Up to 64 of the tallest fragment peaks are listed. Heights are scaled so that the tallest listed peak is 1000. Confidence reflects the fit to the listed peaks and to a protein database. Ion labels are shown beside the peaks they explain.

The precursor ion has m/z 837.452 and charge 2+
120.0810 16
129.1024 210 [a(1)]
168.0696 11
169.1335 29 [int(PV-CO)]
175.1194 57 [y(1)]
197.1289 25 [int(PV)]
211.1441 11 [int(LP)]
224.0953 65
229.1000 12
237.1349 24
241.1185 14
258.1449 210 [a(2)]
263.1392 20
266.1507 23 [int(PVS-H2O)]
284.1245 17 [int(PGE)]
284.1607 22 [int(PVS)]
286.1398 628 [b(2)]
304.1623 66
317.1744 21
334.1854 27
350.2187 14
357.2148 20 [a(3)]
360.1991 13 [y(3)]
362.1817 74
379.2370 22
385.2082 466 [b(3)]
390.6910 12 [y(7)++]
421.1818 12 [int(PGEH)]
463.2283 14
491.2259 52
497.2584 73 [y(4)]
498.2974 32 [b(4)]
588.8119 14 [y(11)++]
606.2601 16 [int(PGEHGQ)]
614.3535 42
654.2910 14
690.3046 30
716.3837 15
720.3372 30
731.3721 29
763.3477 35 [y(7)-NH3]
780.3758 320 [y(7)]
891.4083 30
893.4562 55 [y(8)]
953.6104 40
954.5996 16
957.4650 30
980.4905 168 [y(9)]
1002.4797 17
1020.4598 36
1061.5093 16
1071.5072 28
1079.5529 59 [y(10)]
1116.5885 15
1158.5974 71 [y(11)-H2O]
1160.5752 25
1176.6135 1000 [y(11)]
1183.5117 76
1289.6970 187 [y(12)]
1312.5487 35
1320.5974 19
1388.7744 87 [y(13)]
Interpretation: (+57.02)-VEVLPVSLPGEHGQR
Chance of being right: 70%
Alternatives: none
Measured neutral mass: 1672.889 Da

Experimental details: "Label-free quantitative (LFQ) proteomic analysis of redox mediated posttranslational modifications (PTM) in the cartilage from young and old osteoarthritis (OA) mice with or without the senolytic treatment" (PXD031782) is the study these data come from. The sample was taken from Mus musculus. Experimental condition: strain: C57BL/6; material: knee joint cartilage; health: osteoarthritis (anterior cruciate ligament transection). Proteins were cut into peptides with trypsin. Data acquired on Q Exactive HF.